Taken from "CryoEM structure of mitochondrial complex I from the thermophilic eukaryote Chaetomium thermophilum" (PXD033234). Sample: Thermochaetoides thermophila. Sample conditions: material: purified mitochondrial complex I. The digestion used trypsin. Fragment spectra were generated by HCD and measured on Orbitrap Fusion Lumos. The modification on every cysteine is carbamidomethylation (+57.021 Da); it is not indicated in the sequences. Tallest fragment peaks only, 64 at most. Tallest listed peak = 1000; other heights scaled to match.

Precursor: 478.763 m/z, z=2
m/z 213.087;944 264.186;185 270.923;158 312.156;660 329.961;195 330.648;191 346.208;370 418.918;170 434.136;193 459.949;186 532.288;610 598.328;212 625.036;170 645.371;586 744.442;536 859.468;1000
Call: PDVIWAQK, secure
PTMs: none
Chemical formula: C45H69N11O12
Theoretical neutral mass: 955.5127 Da
Matched intensity: 74%
Cleavages seen: 5 of 7
Protein match: ABC1 atypical kinase-like domain-containing protein (CTHT_0062970, G0SE96)
Protein positions: 321-328
Precursor neutral mass: 955.511 Da
Order not fixed by the main ion series: A6-K8
Interpreted peaks:
* 213.087 = b2
* 312.156 = b3
* 346.208 = y3
* 532.288 = y4
* 645.371 = y5
* 744.442 = y6
* 859.468 = y7